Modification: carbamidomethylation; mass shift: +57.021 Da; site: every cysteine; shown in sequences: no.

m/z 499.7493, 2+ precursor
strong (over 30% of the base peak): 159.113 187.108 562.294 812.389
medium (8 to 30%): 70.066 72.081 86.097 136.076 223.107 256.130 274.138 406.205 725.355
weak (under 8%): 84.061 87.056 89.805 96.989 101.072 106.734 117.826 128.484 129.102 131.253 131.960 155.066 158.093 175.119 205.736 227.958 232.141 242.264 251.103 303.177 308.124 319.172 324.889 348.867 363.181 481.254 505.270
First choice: SVSYGVSSGR (99%)
Modifications: none | Error: +1.2 ppm | Matched intensity: 85% | Backbone bonds with an ion: 8 of 9 | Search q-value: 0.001 | Neutral mass: 997.484 Da | Order taken from the database: S1-V2
Peak identities: immonium V (72.081), immonium Y (136.076), y1-NH3 (158.093), a2 (159.113), y1 (175.119), b2 (187.108), int. SY-CO (223.107), y2 (232.141), int. SY (251.103), b3-H2O (256.130), b3 (274.138), int. SYG (308.124), y3 (319.172), y7++ (363.181), y4 (406.205), y5 (505.270), y6 (562.294), y7 (725.355), y8 (812.389)

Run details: The sample is from Xenopus laevis. Stage 16 embryo lysates; FOLR1 immunoprecipitation with cross-linked protein G beads; short SDS-PAGE run; in-gel trypsin digestion; nanoLC C18 separation on Q Exactive Plus; top 15 HCD data-dependent acquisition; X! Tandem search. The digest was prepared with trypsin.